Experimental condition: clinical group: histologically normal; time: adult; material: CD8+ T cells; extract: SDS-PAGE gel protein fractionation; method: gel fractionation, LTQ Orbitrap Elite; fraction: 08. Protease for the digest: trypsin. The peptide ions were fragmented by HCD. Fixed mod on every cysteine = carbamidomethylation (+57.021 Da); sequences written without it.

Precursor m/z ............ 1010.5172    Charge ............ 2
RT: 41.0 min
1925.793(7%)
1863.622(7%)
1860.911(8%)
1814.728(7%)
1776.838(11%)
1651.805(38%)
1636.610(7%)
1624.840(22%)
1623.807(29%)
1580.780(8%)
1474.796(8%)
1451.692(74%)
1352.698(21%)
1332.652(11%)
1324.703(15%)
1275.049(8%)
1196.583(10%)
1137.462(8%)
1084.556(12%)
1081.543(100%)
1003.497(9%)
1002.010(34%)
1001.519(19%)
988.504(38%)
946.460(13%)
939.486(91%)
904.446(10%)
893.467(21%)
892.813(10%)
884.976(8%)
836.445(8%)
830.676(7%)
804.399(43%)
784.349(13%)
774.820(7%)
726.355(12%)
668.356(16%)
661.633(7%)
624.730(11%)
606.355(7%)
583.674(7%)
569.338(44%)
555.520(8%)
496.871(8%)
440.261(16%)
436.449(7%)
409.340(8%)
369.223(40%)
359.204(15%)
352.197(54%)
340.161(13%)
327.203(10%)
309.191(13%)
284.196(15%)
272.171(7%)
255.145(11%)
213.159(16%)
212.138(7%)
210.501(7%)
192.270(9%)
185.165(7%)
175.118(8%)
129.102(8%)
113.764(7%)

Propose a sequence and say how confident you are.
1. IVAERPGTN(deam)STGPAPMAPPR: confident

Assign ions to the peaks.
1081.543 y11 | 939.486 b9 | 1451.692 y15 | 352.197 y3-NH3 | 569.338 b5 | 804.399 y16 2+ | 369.223 y3 | 1651.805 b17 | 1002.010 precursor-NH3 2+ | 1623.807 a17 | 893.467 y9 | 1001.519 precursor-H2O 2+ | 668.356 y6 | 213.159 b2 | 440.261 y4 | 284.196 b3 | 726.355 y15 2+ | 255.145 y2-NH3 | 904.446 y18 2+ | 1196.583 y12 | 175.118 y1 | 836.445 y8 | 1580.780 b16 | 185.165 a2 | 272.171 y2

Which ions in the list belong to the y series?
y1, y2, y3, y4, y6, y8, y9, y11, y12, y15, y16 and y18.

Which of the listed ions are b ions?
b2, b3, b5, b9, b16 and b17.